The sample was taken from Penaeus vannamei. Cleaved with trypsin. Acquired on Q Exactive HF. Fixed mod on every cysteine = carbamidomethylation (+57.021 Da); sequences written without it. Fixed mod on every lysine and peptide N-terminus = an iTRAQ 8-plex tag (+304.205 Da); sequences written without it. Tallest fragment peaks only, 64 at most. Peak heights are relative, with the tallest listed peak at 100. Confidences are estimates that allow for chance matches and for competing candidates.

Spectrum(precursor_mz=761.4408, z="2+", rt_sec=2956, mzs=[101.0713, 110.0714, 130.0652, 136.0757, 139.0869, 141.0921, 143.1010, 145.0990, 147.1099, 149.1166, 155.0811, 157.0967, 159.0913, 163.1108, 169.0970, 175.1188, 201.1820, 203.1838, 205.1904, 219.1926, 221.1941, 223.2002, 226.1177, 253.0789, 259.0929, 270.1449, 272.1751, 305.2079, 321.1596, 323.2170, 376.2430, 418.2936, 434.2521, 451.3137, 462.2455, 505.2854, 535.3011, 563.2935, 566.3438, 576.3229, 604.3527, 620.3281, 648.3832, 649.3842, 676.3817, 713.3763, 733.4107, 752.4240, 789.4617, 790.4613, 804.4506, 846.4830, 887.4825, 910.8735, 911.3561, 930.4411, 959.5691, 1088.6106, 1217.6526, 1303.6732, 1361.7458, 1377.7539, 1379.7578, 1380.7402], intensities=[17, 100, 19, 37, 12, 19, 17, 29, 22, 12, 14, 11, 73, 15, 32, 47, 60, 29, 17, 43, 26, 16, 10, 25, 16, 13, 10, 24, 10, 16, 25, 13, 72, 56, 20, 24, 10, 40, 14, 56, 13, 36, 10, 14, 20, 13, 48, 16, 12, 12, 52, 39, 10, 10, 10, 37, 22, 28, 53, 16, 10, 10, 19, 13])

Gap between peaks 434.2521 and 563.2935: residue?
Taking the difference yields 129.0414, in agreement with glutamate (E), residue mass 129.0426.

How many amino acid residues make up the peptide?
The peptide has 11 residues.

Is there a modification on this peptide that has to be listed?
No reportable modification.

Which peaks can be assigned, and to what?
175.1188: y1, 789.4617: y7, 846.4830: y8, 959.5691: y9, 1088.6106: y10, 434.2521: b1, 563.2935: b2, 676.3817: b3, 733.4107: b4, 887.4825: b6, 535.3011: a2, 648.3832: a3, 752.4240: parent-H2O²⁺, 790.4613: y7 isotope

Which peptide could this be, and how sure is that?
EEIGPGLFLSR
Estimated confidence: strong